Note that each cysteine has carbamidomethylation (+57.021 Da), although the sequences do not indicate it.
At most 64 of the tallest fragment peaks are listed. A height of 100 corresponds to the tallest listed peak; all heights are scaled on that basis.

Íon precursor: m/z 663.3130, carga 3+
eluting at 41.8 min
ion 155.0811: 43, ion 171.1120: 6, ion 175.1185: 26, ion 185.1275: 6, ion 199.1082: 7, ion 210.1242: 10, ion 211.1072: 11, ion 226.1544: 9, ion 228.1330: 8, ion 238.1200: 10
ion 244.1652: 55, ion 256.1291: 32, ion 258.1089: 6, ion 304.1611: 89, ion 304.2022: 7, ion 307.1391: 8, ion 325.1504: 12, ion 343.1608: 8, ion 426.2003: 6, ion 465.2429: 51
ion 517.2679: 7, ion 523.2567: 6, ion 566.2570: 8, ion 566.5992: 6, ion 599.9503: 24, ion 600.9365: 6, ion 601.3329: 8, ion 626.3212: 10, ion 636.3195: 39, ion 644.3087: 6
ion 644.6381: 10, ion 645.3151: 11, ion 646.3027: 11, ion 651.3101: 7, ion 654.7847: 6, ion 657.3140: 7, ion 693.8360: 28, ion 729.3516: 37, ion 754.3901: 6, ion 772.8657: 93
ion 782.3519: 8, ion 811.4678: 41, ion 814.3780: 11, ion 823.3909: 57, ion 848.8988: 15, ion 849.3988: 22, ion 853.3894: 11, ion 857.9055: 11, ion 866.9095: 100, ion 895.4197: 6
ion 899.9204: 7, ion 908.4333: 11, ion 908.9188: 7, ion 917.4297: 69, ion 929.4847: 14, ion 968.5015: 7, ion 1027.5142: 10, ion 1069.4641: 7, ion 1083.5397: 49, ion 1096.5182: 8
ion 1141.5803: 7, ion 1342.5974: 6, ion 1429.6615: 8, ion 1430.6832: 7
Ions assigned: 175.1185 -> y1 +R; 304.1611 -> y2 +E; 929.4847 -> y8; 465.2429 -> y8 2+; 636.3195 -> y11 2+ +NID; 693.8360 -> y12 2+ +D; 729.3516 -> y13 2+ +A; 772.8657 -> y14 2+ +S; 823.3909 -> y15 2+ +T; 866.9095 -> y16 2+ +S; 917.4297 -> y17 2+ +T; 644.3087 -> y18 3+ +P; 155.0811 -> b2 +GP; 256.1291 -> b3 +T; 343.1608 -> b4 +S; 754.3901 -> y6-NH3; 814.3780 -> y15-H2O 2+; 857.9055 -> y16-H2O 2+; 908.4333 -> y17-H2O 2+; 908.9188 -> y17-NH3 2+; 238.1200 -> b3-H2O; 325.1504 -> b4-H2O; 426.2003 -> b5-H2O; 228.1330 -> a3; 657.3140 -> precursor-H2O 3+; 171.1120 -> internal PT-CO; 199.1082 -> internal PT; 644.6381 -> y18 3+ iso1
Likeliest peptide: GPTSTSADNIDGTPVRDER, 99%
Modified residues: none; Monoisotopic mass: 1986.9243 Da; Error: -3.6 ppm; Bonds covered: 11 of 18; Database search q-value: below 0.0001; Neutral mass: 1986.917 Da

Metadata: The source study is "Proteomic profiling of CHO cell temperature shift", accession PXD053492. Species of origin: Cricetulus griseus. Recorded for this sample: strain: CHO-K1 (monoclonal antibody producing); material: cells; medium: SFM-II; treatment: 37 °C (no shift). Cleaved with trypsin. MS2 spectra: HCD, acquired on Orbitrap Eclipse.